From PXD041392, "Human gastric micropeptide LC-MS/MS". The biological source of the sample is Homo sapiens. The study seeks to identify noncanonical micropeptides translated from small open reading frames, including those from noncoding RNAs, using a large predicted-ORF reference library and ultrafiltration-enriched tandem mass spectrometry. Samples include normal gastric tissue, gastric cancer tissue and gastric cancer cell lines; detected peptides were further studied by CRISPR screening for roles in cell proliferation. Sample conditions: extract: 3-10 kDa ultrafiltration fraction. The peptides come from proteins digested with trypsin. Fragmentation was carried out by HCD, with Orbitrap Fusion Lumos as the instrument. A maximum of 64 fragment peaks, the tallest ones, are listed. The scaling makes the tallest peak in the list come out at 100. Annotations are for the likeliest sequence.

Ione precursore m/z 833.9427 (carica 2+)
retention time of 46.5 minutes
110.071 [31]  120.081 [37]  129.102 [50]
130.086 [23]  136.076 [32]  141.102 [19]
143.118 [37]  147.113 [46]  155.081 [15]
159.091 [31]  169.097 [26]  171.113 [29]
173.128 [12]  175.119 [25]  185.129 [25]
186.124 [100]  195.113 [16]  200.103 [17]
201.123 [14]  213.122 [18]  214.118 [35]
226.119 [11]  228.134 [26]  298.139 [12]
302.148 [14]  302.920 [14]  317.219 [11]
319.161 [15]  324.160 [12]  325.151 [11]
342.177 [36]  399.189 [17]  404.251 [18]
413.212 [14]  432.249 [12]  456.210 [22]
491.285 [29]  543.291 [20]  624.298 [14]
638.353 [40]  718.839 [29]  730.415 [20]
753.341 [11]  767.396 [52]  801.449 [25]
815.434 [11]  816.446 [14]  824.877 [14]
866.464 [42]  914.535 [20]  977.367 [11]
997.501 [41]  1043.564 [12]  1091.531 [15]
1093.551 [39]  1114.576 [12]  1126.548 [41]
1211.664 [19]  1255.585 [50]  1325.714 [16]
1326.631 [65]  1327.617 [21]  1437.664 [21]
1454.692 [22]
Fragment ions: 147.113 is y1, 319.161 is y3, 432.249 is y4, 730.415 is y7, 801.449 is y8, 914.535 is y9, 1043.564 is y10, 1211.664 is y12, 1325.714 is y14, 213.122 is b2, 399.189 is b4, 456.210 is b5, 624.298 is b7, 753.341 is b8, 129.102 is y1-H2O, 130.086 is y1-NH3, 195.113 is b2-H2O, 324.160 is b3-H2O, 185.129 is a2, 226.119 is GPA internal, 298.139 is PAE internal
Proposed peptide: [Delta:H(2)C(2)]-VSEGGPAEIAGLQIGDK
Confidence: 90%
Modified residues: an acetaldehyde adduct on the N-terminus; Error: +8.1 ppm; Explained intensity: 26%; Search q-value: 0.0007; Protein: Tax1-binding protein 3 (TAX1BP3, O14907); Species: Homo sapiens; Precursor neutral mass: 1665.871 Da